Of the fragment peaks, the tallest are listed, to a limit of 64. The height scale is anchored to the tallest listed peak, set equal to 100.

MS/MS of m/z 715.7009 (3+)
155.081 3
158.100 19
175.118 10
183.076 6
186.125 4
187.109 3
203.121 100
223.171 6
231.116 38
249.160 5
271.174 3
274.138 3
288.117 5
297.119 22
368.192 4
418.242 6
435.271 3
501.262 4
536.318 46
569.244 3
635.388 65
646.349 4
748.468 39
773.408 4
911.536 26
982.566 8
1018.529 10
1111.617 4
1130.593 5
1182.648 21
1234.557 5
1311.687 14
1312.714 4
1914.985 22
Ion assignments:
175.118: y1
203.121: a2
231.116: b2
271.174: y2-NH3
288.117: int TDA
418.242: y3-NH3
435.271: y3
536.318: y4
635.388: y5
748.468: y6
911.536: y7
982.566: y8
1111.617: y9
1182.648: y10
1234.557: b12
1311.687: y11
1914.985: y17
Peptide candidates: {"MVTDATSKEAEAYLVTFLR": 0.99}
Formula: C95H153N23O31S
Theoretical neutral mass: 2144.0824 Da
Explained intensity: 79%
Cleavages seen: 11 of 18
Protein match: Cupin type-2 domain-containing protein (NVIE_011740, A0A060HQI6)
Species: Nitrososphaera viennensis
Residues the ladder does not order: M1-V2, T3-K8, F17-L18

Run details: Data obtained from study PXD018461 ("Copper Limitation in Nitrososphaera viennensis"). Sample from Nitrososphaera viennensis EN76. Experimental condition: strain: EN76; material: cells; treatment: copper limitation (TETA chelator); time: 13 days; extract: TRIzol protein extract. Peptides were produced with trypsin as the protease. Instrument | Q Exactive Plus. Where isotope peaks gave a fragment's charge, it was converted to its singly charged m/z.